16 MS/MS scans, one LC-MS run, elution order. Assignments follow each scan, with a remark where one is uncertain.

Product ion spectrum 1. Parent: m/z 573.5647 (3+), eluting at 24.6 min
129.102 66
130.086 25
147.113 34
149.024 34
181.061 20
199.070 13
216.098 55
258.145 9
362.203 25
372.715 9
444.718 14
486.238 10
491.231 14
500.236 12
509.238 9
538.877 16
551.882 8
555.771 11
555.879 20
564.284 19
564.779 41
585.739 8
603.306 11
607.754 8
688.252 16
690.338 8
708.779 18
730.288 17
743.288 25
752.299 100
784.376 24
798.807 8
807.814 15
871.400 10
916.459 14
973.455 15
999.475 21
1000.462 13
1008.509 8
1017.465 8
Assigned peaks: 129.102: y1-H2O, 130.086: y1-NH3, 147.113: y1, 199.070: b2-NH3, 216.098: b2, 603.306: y7, 607.754: y12²⁺, 690.338: y8, 708.779: y14²⁺, 743.288: y15-H2O²⁺, 752.299: y15²⁺, 807.814: y16-NH3²⁺
Matches:
1) SQSSDTEQQSPTSGGGK with a calcium ion in place of two protons (+37.947 Da) (unlocalised) [weak, 40%]
Observed mass: 1717.672 Da

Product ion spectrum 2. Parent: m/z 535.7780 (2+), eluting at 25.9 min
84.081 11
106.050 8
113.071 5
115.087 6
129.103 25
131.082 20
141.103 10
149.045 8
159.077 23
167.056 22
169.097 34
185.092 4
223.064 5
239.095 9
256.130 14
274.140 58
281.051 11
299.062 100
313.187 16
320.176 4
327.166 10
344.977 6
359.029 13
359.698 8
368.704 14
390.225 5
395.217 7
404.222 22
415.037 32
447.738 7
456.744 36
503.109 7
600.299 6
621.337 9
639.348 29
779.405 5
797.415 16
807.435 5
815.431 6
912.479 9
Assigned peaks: 84.081: imm K-NH3, 106.050: y1, 131.082: a2, 141.103: int(PA-CO), 159.077: b2, 169.097: int(PA), 185.092: int(SP), 256.130: b3, 274.140: y3, 313.187: int(PSK), 320.176: b7²⁺, 327.166: y4-H2O, 447.738: b10²⁺, 456.744: y10²⁺, 600.299: y7, 621.337: b7-H2O, 639.348: b7, 779.405: b9-H2O, 797.415: b9, 815.431: y9, 912.479: y10
Matches:
1) ASPSKPASAPAS [very strong, 99%]
Chemical formula: C45H75N13O17
Calculated monoisotopic mass: 1069.5404 Da
Share of listed intensity explained: 52%
Bond coverage: 7 of 11
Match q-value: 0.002
Observed mass: 1069.541 Da
Specificity: one end was not made by the enzyme
Order not fixed by the main ion series: A1-S2, S4-K5, P6-A7, S8-A9

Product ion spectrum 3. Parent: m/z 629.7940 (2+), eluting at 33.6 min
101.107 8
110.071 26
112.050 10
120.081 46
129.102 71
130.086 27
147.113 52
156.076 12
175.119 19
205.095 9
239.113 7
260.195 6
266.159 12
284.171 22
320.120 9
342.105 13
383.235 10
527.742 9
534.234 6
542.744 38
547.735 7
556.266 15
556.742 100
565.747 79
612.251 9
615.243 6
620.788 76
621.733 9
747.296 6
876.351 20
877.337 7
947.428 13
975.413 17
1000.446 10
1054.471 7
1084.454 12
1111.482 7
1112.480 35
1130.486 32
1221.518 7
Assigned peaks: 101.107: imm K, 110.071: imm H, 120.081: imm F, 129.102: y1-H2O, 130.086: y1-NH3, 147.113: y1, 205.095: b2, 266.159: y2-H2O, 284.171: y2, 342.105: b3, 383.235: y3, 527.742: y8²⁺, 547.735: b9-H2O²⁺, 556.266: y9²⁺, 556.742: b9²⁺, 620.788: precursor-H2O²⁺, 747.296: b6, 876.351: b7, 947.428: a8, 975.413: b8, 1112.480: b9
Matches:
1) FGDYNKEVHK + a sodium ion in place of a proton (+21.982 Da) (site open) [strong, 90%]
Observed mass: 1257.573 Da

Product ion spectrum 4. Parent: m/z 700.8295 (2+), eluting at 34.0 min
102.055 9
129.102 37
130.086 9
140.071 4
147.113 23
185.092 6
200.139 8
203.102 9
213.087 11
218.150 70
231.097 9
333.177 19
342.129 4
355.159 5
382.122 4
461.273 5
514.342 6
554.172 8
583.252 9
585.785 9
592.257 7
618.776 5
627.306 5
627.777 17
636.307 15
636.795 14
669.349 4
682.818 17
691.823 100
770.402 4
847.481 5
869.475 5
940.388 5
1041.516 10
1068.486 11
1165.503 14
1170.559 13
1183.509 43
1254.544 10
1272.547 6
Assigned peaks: 102.055: a1, 129.102: y1-H2O, 130.086: y1-NH3, 147.113: y1, 200.139: y2-H2O, 203.102: a2, 213.087: b2-H2O, 218.150: y2, 231.097: b2, 333.177: y3, 342.129: b3-H2O, 461.273: y4, 554.172: b5, 583.252: b11-H2O²⁺, 585.785: y11²⁺, 592.257: b11²⁺, 618.776: b12-H2O²⁺, 627.306: y12-H2O²⁺, 627.777: b12²⁺, 636.307: y12²⁺, 691.823: precursor-H2O²⁺, 847.481: y8, 940.388: b9, 1041.516: y10, 1068.486: b10, 1165.503: b11-H2O, 1170.559: y11, 1183.509: b11, 1254.544: b12
Matches:
1) ETEGDVTSVKDAK + a sodium ion in place of a proton (+21.982 Da) (site open) [strong, 90%]
Observed mass: 1399.644 Da

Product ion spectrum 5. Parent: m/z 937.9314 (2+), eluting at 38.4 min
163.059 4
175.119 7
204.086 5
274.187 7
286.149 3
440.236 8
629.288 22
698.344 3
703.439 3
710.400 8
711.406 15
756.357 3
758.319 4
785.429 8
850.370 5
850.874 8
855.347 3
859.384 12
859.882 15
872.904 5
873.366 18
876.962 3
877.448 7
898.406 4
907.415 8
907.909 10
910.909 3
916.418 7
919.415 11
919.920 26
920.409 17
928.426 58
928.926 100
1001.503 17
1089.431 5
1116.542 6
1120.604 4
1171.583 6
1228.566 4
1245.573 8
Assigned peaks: 175.119: y1, 274.187: y2, 286.149: b2, 629.288: b5, 758.319: b6, 785.429: y6, 850.370: b14²⁺, 850.874: b14²⁺+i, 855.347: b7-H2O, 872.904: y14²⁺, 873.366: b7, 928.426: precursor-H2O²⁺, 928.926: precursor-NH3²⁺, 1001.503: y8, 1089.431: b9, 1116.542: y9, 1228.566: y10-NH3, 1245.573: y10
Matches:
1) EREVDEDSEPEREVR via the M+1 peak [very strong, 99%]
Chemical formula: C74H120N24O33
Calculated monoisotopic mass: 1872.8450 Da
Share of listed intensity explained: 61%
Bond coverage: 8 of 14
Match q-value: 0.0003
Observed mass: 1873.848 Da (M+1 peak)
Order not fixed by the main ion series: E3-D5, S8-E9, P10-E13

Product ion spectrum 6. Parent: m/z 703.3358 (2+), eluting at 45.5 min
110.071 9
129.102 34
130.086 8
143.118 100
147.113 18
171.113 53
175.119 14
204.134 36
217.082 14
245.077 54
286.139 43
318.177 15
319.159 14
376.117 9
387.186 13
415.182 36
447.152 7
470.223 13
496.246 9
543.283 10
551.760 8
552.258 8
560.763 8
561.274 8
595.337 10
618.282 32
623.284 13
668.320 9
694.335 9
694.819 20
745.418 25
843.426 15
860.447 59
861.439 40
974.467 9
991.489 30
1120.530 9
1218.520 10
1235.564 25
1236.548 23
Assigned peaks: 129.102: y1-H2O, 130.086: y1-NH3, 143.118: a2, 147.113: y1, 171.113: b2, 204.134: y2, 217.082: int(DE-CO), 245.077: int(DE), 286.139: b3, 318.177: y3, 376.117: int(DEM), 387.186: a4, 415.182: b4, 496.246: y9²⁺, 543.283: y5-NH3, 551.760: y10-H2O²⁺, 552.258: y10-NH3²⁺, 560.763: y10²⁺, 618.282: y11²⁺, 694.335: precursor-H2O²⁺, 694.819: precursor-NH3²⁺, 745.418: y7, 843.426: y8-NH3, 860.447: y8, 974.467: y9-NH3, 991.489: y9, 1120.530: y10, 1218.520: y11-NH3, 1235.564: y11
Matches:
1) AVDEMN(deam)GKELNGK [weak, 60%]
2) AVDEMNGKELN(deam)GK [weak, 40%]
Observed mass: 1404.657 Da

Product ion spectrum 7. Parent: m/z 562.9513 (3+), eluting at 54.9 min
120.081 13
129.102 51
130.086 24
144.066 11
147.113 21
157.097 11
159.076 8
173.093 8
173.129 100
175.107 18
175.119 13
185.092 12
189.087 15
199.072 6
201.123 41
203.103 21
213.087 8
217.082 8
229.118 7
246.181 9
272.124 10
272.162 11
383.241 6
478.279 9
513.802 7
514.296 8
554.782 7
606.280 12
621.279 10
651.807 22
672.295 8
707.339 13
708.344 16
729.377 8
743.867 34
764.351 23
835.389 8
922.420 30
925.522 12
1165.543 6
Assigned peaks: 129.102: y1-H2O, 130.086: y1-NH3, 147.113: y1, 159.076: int(AS), 173.129: a2, 201.123: b2, 246.181: y2, 272.162: b3, 383.241: y3, 651.807: y12²⁺, 708.344: y13²⁺, 743.867: y14²⁺, 1165.543: y11
Matches:
1) TVAIHSDVDASSVHVK + a sodium ion in place of a proton (+21.982 Da) (site open) [weak, 40%]
Observed mass: 1685.832 Da

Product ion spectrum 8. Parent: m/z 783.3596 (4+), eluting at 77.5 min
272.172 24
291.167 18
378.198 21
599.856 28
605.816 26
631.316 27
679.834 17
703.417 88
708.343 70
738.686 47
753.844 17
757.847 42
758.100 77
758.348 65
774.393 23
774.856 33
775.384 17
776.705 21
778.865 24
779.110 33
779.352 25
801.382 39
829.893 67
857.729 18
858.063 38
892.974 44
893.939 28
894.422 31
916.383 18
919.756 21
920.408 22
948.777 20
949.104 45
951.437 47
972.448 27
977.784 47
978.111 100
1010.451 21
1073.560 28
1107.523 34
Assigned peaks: 291.167: y3, 378.198: y4, 679.834: y13²⁺, 708.343: y14²⁺, 738.686: y21³⁺, 757.847: y28⁴⁺, 758.100: y28⁴⁺+i, 758.348: y28⁴⁺+2i, 776.705: y22³⁺, 801.382: y15²⁺, 829.893: y16²⁺, 857.729: y24³⁺, 858.063: y24³⁺+i, 916.383: b8, 919.756: y25³⁺, 951.437: y18²⁺, 977.784: y27³⁺, 978.111: y27³⁺+i, 1107.523: y21²⁺
Matches:
1) TPSSWNENPSKDQGWGGGRQPNQGWSSGK via the M+1 peak [very strong, 98%]
Chemical formula: C133H193N43O46
Calculated monoisotopic mass: 3128.4085 Da
Share of listed intensity explained: 56%
Bond coverage: 13 of 28
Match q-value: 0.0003
Observed mass: 3129.409 Da (M+1 peak)
Order not fixed by the main ion series: N6-E7, P9-K11, D12-Q13, G17-W25, S27-K29

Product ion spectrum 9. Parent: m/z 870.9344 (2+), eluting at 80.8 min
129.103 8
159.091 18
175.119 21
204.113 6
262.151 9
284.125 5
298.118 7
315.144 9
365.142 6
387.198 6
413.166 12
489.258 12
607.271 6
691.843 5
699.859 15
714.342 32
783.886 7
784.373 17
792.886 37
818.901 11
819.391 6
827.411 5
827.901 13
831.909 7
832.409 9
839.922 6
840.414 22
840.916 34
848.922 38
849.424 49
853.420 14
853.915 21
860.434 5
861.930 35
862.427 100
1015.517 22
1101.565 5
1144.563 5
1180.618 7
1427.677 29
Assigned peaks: none
Matches: unknown
Observed mass: 1739.854 Da

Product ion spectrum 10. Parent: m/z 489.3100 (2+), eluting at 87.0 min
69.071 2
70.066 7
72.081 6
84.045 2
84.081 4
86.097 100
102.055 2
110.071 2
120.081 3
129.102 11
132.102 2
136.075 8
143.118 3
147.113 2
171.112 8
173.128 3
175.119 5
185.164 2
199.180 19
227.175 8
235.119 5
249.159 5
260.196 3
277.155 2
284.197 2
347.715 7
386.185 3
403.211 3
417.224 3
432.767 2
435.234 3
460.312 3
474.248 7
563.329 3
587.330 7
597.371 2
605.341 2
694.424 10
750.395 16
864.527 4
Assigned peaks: 70.066: imm P, 84.081: imm K-NH3, 86.097: imm L/I, 110.071: imm H, 132.102: y1, 143.118: a2, 171.112: b2, 235.119: int(PH), 260.196: y2, 284.197: b3, 347.715: y6²⁺, 432.767: y8²⁺, 435.234: int(LPHS), 460.312: y4, 563.329: int(PHSIK), 587.330: b6-H2O, 597.371: y5, 605.341: b6, 694.424: y6, 864.527: y8
Matches:
1) IGLPHSIKL [very strong, 99%]
Chemical formula: C46H80N12O11
Calculated monoisotopic mass: 976.6070 Da
Share of listed intensity explained: 61%
Bond coverage: 8 of 8
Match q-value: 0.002
Observed mass: 976.605 Da
Specificity: one end was not made by the enzyme
Order not fixed by the main ion series: none

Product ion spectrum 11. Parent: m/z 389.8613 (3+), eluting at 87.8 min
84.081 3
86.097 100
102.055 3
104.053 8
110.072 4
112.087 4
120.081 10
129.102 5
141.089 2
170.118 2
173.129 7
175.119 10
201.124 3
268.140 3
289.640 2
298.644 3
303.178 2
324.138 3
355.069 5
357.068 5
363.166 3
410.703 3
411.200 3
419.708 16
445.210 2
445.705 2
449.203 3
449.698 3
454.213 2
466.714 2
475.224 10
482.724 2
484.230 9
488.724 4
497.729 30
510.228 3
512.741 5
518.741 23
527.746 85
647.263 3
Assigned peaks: none
Matches: unassigned
Observed mass: 1166.562 Da

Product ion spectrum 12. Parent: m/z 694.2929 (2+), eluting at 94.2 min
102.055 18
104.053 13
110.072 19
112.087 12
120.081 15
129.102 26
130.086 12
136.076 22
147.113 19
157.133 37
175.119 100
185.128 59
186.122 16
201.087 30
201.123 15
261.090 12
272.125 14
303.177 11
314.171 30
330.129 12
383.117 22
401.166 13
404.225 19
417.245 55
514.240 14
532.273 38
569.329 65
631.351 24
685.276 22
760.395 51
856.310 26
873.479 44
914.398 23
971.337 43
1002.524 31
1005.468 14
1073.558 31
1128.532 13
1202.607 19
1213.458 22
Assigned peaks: none
Matches: no peptide assigned
Observed mass: 1386.571 Da

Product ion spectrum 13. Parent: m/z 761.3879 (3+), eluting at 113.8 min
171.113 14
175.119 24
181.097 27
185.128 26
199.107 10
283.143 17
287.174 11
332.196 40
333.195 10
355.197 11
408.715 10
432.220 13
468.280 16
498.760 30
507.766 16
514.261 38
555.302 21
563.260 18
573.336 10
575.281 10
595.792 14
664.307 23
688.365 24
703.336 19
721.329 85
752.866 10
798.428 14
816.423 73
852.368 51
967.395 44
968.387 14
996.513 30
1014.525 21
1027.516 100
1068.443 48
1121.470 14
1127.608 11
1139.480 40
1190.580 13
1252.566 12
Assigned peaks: 175.119: y1, 181.097: y3²⁺, 283.143: b4, 498.760: y10²⁺, 555.302: y11²⁺, 752.866: y16-H2O²⁺, 996.513: y10, 1027.516: y21²⁺
Matches:
1) GAPGNRGFPGSDGLPGPKGAQGER via the M+3 peak [weak, 55%]
Observed mass: 2281.142 Da (M+3 peak)

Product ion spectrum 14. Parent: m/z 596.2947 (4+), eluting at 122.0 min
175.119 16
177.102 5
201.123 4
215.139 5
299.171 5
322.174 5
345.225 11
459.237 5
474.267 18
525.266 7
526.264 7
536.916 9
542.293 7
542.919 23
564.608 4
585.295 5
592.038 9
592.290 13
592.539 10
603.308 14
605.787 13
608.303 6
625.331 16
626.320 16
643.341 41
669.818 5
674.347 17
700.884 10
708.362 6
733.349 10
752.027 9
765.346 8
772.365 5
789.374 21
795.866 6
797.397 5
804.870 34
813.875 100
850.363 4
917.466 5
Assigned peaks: 175.119: y1, 215.139: int(TI), 322.174: b6²⁺, 345.225: y3, 459.237: y8²⁺, 474.267: y4, 525.266: b5-NH3, 542.293: b5, 542.919: y15³⁺, 585.295: y5-H2O, 592.038: precursor-NH3⁴⁺, 592.290: precursor-NH3⁴⁺+i, 592.539: precursor-NH3⁴⁺+2i, 603.308: y5, 625.331: b6-H2O, 626.320: b6-NH3, 643.341: b6, 674.347: y6, 733.349: b14²⁺, 752.027: y21³⁺, 765.346: y14²⁺, 789.374: y7, 797.397: b15²⁺, 804.870: y15-H2O²⁺, 813.875: y15²⁺, 917.466: y8
Matches:
1) KAEVNTIPGFDGVVKDAEEAVR, carrying a calcium ion in place of two protons (+37.947 Da) at an undetermined site [strong, 90%]
Observed mass: 2381.150 Da

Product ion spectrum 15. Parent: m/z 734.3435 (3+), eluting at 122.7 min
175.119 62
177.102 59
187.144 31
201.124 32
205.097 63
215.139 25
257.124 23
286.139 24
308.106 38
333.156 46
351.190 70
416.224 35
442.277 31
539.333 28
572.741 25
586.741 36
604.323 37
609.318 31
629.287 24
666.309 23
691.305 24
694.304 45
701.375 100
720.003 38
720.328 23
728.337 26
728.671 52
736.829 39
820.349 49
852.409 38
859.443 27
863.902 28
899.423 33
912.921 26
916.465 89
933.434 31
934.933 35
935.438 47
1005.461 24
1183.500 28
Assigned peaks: 175.119: y1, 177.102: a2, 205.097: b2, 257.124: int(GQA), 333.156: b3, 351.190: y6²⁺, 604.323: y5, 666.309: y20³⁺, 701.375: y6, 728.337: precursor-H2O³⁺, 728.671: precursor-NH3³⁺, 859.443: y8, 863.902: y17²⁺, 899.423: y18²⁺, 916.465: y9, 934.933: y19²⁺, 935.438: y19²⁺+i
Matches:
1) FGQAATMEGIGAIGGTPPAFNR and a calcium ion in place of two protons (+37.947 Da), position not fixed by the fragments [weak, 40%]
Observed mass: 2200.009 Da

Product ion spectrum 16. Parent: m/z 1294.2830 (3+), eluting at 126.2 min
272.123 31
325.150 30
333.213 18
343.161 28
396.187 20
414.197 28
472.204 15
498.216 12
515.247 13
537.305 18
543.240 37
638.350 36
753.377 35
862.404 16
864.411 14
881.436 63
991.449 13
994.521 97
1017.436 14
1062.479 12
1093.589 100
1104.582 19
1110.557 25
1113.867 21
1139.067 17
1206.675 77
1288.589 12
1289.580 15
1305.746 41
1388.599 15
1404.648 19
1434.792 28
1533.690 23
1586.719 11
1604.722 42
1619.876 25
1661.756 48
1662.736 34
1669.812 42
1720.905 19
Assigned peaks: 272.123: b3, 325.150: b4-H2O, 333.213: y3, 343.161: b4, 396.187: b5-H2O, 414.197: b5, 515.247: a6, 537.305: y5, 543.240: b6, 638.350: y6, 753.377: y7, 864.411: y8-NH3, 881.436: y8, 994.521: y9, 1093.589: y10, 1110.557: y21²⁺, 1139.067: y22²⁺, 1206.675: y11, 1288.589: precursor-NH3³⁺, 1305.746: y12, 1404.648: b14, 1434.792: y13, 1533.690: b15, 1586.719: b16-H2O, 1604.722: b16, 1619.876: y15, 1661.756: b17, 1669.812: y32²⁺, 1720.905: y16
Matches:
1) EAAAAEPPREN(-nh3)GLDEAGPGDETTGQEVIVIQDTGFSVK [moderate, 65%]
Observed mass: 3879.827 Da

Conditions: The study's record names Homo sapiens and Mus musculus. Proteolytic enzyme: trypsin. The mass spectrometer was Q Exactive.